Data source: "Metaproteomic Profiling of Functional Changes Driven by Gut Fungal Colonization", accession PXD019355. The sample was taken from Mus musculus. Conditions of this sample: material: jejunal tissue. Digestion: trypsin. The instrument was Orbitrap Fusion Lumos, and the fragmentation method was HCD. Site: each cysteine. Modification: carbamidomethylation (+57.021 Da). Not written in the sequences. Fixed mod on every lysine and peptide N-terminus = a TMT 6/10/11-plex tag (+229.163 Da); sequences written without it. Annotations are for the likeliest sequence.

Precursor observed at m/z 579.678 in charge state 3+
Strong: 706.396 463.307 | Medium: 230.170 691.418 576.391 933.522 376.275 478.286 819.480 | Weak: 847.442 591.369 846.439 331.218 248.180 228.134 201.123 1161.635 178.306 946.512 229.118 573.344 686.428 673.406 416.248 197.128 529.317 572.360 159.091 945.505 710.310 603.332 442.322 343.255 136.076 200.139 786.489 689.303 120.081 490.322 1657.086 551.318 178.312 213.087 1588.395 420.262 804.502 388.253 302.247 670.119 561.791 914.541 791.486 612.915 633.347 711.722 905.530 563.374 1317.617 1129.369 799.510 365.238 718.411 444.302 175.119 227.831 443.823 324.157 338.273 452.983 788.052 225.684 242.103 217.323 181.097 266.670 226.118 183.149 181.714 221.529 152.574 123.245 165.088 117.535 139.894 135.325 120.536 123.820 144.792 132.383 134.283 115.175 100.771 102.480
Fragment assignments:
y1	376.275
y2	463.307
y3	576.391
y4	691.418
y5	804.502
b1	331.218
b2	478.286
b3	591.369
b4	706.396
b5	819.480
b6	933.522
b8	1161.635
y4-H2O	673.406
y5-H2O	786.489
a3	563.374
a5	791.486
a6	905.530
int. LN-CO	200.139
int. LS	201.123
int. LN	228.134
int. LD	229.118
imm F	120.081
cleaved tag	230.170
First choice: TFLDLNLDLSK [very high, 99%]
Modified residues: only the fixed ones
Chemical formula: C74[13C]8H135N15[15N]2O23
Monoisotopic mass: 1736.0126 Da
Cleavages seen: 10 of 10
Source protein: NADH dehydrogenase [ubiquinone] flavoprotein 3, mitochondrial (Ndufv3, Q8BK30)
Position in protein: 79-89
Species: Mus musculus
Specificity: one end was not made by the enzyme
Order not shown by the fragments: none